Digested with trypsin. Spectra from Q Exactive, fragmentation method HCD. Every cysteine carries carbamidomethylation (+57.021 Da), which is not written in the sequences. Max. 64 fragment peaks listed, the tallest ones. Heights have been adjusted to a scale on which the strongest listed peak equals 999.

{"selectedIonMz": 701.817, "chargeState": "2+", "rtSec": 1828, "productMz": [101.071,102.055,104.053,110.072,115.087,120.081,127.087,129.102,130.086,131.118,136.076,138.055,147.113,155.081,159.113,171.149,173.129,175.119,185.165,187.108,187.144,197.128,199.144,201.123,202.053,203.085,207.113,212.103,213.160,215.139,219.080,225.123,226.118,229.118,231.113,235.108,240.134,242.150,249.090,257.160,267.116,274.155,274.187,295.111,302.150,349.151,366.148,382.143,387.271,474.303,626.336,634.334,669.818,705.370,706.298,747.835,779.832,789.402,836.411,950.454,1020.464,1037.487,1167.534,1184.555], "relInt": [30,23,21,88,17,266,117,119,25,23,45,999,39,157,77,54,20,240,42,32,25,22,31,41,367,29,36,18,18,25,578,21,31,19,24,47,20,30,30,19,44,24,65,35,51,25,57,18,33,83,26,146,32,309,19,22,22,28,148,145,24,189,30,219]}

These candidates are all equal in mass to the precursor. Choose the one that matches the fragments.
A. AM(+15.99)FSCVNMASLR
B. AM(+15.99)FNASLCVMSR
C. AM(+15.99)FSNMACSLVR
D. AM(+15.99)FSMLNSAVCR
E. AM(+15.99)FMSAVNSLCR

C (AM(+15.99)FSNMACSLVR). The b and y ion matches total 6 for A, 5 for B, 12 for C, 6 for D and 5 for E.

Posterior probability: 0.99
Annotation:
219.080 b2
705.370 y6
120.081 immonium F
175.119 y1
1184.555 y10
1037.487 y9
155.081 b2-CH4SO
836.411 y7
634.334 y5
950.454 y8
474.303 y4
274.187 y2
366.148 b3
302.150 b3-CH4SO
235.108 int. FS
267.116 int. M(+15.99)F-CO
185.165 int. LV-CO
201.123 int. SL
207.113 int. FS-CO
295.111 int. M(+15.99)F
387.271 y3
669.818 prec-CH4SO++
1167.534 y10-NH3
203.085 int. MA
349.151 int. FSN
1020.464 y9-NH3
104.053 immonium M
173.129 int. SL-CO
257.160 y2-NH3
382.143 int. M(+15.99)FS
213.160 int. LV